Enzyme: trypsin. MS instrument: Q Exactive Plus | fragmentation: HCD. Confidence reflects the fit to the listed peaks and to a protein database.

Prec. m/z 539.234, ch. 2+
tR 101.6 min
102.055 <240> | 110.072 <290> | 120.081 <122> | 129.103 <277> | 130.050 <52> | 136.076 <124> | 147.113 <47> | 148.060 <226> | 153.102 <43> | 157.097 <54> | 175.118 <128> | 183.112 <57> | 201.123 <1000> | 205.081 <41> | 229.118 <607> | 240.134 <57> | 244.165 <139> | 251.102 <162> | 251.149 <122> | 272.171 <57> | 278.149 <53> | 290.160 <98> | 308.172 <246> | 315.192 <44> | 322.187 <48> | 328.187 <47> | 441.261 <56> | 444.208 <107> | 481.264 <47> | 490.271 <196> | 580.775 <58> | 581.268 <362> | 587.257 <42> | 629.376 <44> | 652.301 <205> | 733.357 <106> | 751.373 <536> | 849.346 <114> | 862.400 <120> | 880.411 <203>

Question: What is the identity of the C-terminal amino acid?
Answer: E (glutamate).

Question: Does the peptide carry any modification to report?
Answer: Yes, the peptide bears phosphorylation on S7.

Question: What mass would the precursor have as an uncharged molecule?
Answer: 1076.453 Da, which is the difference m/z − 1.00728 multiplied by 2.

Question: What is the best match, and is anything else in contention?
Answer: VEVAHIS[Phospho]GGE
Estimated confidence: very strong

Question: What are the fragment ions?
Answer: imm(E) (102.055), imm(H) (110.072), y(1)-H2O (130.050), y(1) (148.060), a(2) (201.123), y(2) (205.081), b(2) (229.118), HI internal (251.149), VAH internal (308.172), AHI internal (322.187), b(3) (328.187), y(5)-H3PO4 (444.208), y(6)-H3PO4 (581.268), y(7)-H3PO4 (652.301), y(8)-H3PO4 (751.373), y(8) (849.346), y(9)-H3PO4 (880.411)

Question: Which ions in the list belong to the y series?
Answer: y1, y2 and y8.

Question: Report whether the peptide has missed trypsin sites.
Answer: No, none.

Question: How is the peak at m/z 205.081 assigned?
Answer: That peak, m/z 205.081, is y(2): the last 2 residues (GE), charge 1+.

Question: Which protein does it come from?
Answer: Zinc finger and BTB domain-containing protein 11 (ZBTB11, O95625), residues 1044 to 1053.